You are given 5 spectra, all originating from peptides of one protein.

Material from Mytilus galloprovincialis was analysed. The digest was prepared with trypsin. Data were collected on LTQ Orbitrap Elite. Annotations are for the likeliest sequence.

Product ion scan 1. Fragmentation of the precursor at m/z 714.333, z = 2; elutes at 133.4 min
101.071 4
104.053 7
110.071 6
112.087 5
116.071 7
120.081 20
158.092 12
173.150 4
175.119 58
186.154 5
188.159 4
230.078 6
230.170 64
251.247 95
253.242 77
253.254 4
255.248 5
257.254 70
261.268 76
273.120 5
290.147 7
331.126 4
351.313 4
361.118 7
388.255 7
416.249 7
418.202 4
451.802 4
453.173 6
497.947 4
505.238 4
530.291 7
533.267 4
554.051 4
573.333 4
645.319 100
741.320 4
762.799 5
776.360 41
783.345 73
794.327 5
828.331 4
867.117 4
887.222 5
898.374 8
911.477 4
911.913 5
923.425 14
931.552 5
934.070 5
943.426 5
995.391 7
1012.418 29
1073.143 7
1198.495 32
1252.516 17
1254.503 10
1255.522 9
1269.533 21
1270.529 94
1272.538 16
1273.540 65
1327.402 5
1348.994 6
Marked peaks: y1+ = 175.119, y2+ = 290.147, y3+ = 418.202, y4+ = 505.238, y6+ = 783.345, y7+ = 898.374, y8+ = 1012.418, b1+ = 416.249, b2+ = 530.291, b3+ = 645.319, b4+ = 776.360, b5+ = 923.425, y1-NH3+ = 158.092, y2-NH3+ = 273.120, y8-NH3+ = 995.391, a1+ = 388.255, internal-SQD = 331.126, internal-NDM = 361.118, imm(Q) = 101.071, imm(M) = 104.053, imm(R-NH3) = 112.087, imm(F) = 120.081, tag ion = 230.170
Possible sequences:
  (tmt)-WNDMFSQDR, probability 99%

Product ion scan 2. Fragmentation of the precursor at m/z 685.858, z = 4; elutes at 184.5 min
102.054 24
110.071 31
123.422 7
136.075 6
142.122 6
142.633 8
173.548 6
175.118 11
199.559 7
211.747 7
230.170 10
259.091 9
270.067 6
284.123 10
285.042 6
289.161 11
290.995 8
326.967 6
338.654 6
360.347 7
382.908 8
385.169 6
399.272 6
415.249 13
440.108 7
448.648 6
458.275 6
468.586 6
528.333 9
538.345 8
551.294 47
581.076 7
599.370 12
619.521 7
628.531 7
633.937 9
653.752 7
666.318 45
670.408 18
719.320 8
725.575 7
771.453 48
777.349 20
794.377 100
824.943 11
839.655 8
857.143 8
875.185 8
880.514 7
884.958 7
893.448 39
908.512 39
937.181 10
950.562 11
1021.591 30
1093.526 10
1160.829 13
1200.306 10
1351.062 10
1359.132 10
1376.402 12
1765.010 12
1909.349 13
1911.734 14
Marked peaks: y1+ = 175.118, y2+ = 289.161, y4+ = 551.294, y5+ = 666.318, y6+ = 794.377, y7+ = 893.448, y9+ = 1093.526, b2+ = 415.249, b3+ = 528.333, b4+ = 599.370, b5+ = 670.408, b6+ = 771.453, b7+ = 908.512, b8+ = 1021.591, y6-NH3+ = 777.349, a7+ = 880.514, internal-EE = 259.091, internal-GPE = 284.123, internal-GPET = 385.169, imm(E) = 102.054, imm(H) = 110.071, imm(Y) = 136.075, tag ion = 230.170
Possible sequences:
  (tmt)-ANLAATHIGPETLEEAVQDYVNR, probability 99%

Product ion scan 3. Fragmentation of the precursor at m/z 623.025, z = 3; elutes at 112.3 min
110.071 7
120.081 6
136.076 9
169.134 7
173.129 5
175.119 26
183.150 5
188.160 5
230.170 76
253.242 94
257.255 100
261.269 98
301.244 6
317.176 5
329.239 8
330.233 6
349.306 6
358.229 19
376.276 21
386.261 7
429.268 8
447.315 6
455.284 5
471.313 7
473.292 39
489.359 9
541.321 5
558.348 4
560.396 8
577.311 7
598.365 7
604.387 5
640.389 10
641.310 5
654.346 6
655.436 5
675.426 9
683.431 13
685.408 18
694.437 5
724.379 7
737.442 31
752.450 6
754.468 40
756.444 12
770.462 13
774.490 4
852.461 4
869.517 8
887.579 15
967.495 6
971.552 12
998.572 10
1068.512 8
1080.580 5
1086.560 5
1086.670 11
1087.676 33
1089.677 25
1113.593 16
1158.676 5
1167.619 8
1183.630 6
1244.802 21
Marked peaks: y1+ = 175.119, y4+ = 558.348, y6+ = 754.468, b1+ = 329.239, b2+ = 386.261, b3+ = 473.292, b5+ = 683.431, b6+ = 770.462, b8+ = 998.572, b9+ = 1113.593, y4-NH3+ = 541.321, y5-NH3+ = 640.389, y6-NH3+ = 737.442, y8-NH3+ = 967.495, y9-NH3+ = 1080.580, y10-NH3+ = 1167.619, b3-H2O+ = 455.284, b6-H2O+ = 752.450, a1+ = 301.244, a5+ = 655.436, tag ion = 230.170
Possible sequences:
  (tmt)-VGSPLSIDDPVQRVR, probability 99%

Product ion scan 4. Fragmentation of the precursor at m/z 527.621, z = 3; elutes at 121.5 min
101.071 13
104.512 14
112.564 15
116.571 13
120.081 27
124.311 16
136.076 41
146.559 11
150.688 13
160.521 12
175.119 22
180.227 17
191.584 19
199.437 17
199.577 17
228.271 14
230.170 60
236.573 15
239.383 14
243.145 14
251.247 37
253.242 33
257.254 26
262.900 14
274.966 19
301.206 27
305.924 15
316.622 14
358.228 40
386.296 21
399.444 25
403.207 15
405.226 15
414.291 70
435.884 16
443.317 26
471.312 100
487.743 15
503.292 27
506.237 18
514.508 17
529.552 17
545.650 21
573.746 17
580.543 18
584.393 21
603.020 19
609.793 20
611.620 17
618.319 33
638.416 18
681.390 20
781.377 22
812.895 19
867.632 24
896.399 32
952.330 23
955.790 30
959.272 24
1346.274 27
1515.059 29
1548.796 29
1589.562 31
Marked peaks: y1+ = 175.119, y4+ = 503.292, y5+ = 618.319, y6+ = 781.377, y7+ = 896.399, b1+ = 301.206, b2+ = 358.228, b3+ = 471.312, b4+ = 584.393, y4-H2O++ = 243.145, a3+ = 443.317, imm(Q) = 101.071, imm(Y) = 136.076, tag ion = 230.170
Possible sequences:
  (tmt)-AGLLTDYDTQVR, probability 99%

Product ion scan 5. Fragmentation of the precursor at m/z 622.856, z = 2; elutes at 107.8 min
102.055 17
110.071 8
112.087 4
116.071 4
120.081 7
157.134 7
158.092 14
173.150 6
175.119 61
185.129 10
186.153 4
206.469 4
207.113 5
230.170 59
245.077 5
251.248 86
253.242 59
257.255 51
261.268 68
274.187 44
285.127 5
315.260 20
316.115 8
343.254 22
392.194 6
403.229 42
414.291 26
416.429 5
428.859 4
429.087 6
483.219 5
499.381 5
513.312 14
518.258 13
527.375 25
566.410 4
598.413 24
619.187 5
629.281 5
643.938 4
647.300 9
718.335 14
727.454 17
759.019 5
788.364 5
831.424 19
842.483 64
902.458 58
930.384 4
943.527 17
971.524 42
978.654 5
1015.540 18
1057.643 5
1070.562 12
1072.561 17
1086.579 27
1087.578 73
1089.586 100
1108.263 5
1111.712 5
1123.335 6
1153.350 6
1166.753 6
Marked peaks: y1+ = 175.119, y2+ = 274.187, y3+ = 403.229, y4+ = 518.258, y5+ = 647.300, y6+ = 718.335, y7+ = 831.424, y8+ = 902.458, b1+ = 343.254, b2+ = 414.291, b3+ = 527.375, b4+ = 598.413, b5+ = 727.454, b6+ = 842.483, b7+ = 971.524, y1-NH3+ = 158.092, a1+ = 315.260, a3+ = 499.381, a7+ = 943.527, internal-AED = 316.115, imm(E) = 102.055, imm(R-NH3) = 112.087, tag ion = 230.170
Possible sequences:
  (tmt)-LALAEDEVR, probability 99%

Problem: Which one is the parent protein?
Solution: Mitochondria-eating protein (MGAL_10B062351, A0A8B6E895).

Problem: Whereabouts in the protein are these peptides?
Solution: LALAEDEVR (176-184), AGLLTDYDTQVR (190-201), VGSPLSIDDPVQRVR (303-317), WNDMFSQDR (325-333), ANLAATHIGPETLEEAVQDYVNR (378-400).

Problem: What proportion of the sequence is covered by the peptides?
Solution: Sequence coverage is 8% (68 of 810 residues).